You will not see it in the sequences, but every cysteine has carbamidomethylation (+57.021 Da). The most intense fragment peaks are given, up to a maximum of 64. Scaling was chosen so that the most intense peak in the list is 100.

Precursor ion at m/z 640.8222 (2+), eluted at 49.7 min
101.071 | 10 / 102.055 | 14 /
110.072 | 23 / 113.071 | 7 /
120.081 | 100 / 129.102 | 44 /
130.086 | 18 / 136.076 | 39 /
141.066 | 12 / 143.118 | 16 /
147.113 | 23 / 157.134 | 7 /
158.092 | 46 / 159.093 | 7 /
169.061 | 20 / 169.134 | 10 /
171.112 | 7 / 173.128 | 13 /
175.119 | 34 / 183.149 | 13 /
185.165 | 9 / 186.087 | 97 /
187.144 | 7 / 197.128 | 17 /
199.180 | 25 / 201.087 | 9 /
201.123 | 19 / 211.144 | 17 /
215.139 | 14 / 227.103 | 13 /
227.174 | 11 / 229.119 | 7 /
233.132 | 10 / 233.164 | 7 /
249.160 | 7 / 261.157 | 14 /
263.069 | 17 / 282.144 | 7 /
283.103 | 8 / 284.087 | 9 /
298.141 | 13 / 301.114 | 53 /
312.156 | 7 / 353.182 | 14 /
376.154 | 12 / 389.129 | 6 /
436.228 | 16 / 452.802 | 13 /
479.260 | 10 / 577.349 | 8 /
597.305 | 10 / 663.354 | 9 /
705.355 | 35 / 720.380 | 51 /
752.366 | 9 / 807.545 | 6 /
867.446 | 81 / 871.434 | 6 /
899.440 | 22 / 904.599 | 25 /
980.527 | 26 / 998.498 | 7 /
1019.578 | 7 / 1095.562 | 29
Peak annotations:
ion	m/z
imm(F)	120.081
a2	158.092
b2-NH3	169.061
y1	175.119
b2	186.087
internal-DI-CO	201.123
internal-DI	229.119
b3-H2O	283.103
b3-NH3	284.087
b3	301.114
y3	436.228
y5	663.354
y6	720.380
y7	867.446
y8	980.527
y9	1095.562
Candidate: NADIFGNIFNR (very strong, 99%)
Molecular formula: C57H85N17O17 | Calculated monoisotopic mass: 1279.6309 Da | Bonds covered: 7 of 10 | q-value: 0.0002 | Order not shown by the fragments: N1-A2, N7-I8, F9-N10

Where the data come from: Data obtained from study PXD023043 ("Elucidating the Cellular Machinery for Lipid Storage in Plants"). Biological source: Nicotiana benthamiana. Conditions of this sample: material: leaf GFP affinity capture eluate; extract: GFP-Trap pull-down, in-gel trypsin digest. Digestion of the proteins employed trypsin. The instrument in this experiment was Q Exactive.